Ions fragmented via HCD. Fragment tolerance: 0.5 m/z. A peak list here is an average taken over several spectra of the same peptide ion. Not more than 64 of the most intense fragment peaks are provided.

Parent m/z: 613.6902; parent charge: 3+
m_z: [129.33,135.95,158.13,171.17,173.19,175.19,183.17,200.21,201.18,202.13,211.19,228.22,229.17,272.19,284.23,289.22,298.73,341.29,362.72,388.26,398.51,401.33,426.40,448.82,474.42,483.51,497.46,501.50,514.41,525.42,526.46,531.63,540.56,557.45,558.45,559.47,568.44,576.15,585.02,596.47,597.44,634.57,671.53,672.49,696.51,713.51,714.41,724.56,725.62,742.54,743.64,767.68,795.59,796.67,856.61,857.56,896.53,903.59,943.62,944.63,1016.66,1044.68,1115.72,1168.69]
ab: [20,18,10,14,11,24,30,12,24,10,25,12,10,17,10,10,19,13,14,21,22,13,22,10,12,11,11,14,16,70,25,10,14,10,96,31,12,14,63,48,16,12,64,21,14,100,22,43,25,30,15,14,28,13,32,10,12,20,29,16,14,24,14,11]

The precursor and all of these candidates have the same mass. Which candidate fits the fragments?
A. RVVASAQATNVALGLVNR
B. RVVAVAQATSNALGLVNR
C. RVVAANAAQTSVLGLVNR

Option B.

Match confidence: very high, 99%
Matched peaks: 175.19 y1 | 228.22 a2 | 272.19 y2-NH3 | 289.22 y2 | 298.73 b6 2+ | 388.26 y3 | 398.51 b8 2+ | 426.40 b4 | 448.82 b9 2+ | 497.46 a5 | 501.50 y4 | 525.42 b5 | 526.46 b5 iso1 | 558.45 y5 | 559.47 y5 iso1 | 568.44 a6 | 576.15 b12-H2O 2+ | 585.02 b12 2+ | 596.47 b6 | 597.44 b6 iso1 | 671.53 y6 | 672.49 y6 iso1 | 696.51 a7 | 724.56 b7 | 725.62 b7 iso1 | 742.54 y7 | 743.64 y7 iso1 | 795.59 b8 | 796.67 b8 iso1 | 856.61 y8 | 857.56 y8 iso1 | 896.53 b9 | 943.62 y9 | 944.63 y9 iso1 | 1044.68 y10 | 1115.72 y11 | 1168.69 b12